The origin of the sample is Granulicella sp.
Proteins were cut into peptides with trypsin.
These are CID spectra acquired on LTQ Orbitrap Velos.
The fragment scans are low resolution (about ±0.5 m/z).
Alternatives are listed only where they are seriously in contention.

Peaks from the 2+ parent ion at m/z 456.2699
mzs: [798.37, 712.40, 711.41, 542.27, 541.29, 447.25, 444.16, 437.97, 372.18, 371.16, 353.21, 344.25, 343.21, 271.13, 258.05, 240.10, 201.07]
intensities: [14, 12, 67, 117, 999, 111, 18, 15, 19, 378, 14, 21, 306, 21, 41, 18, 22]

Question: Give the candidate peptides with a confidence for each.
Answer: LSGIPTAPR (99%)

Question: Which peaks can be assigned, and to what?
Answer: 201.07 is b2, 240.10 is b3-H2O, 258.05 is b3, 271.13 is y5^2+, 343.21 is y3, 353.21 is b4-H2O, 371.16 is b4, 372.18 is b4 isotope, 447.25 is prec-H2O^2+, 541.29 is y5, 542.27 is y5 isotope, 711.41 is y7, 712.40 is y7 isotope

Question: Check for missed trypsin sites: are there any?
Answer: None.

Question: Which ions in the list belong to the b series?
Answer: b2, b3 and b4.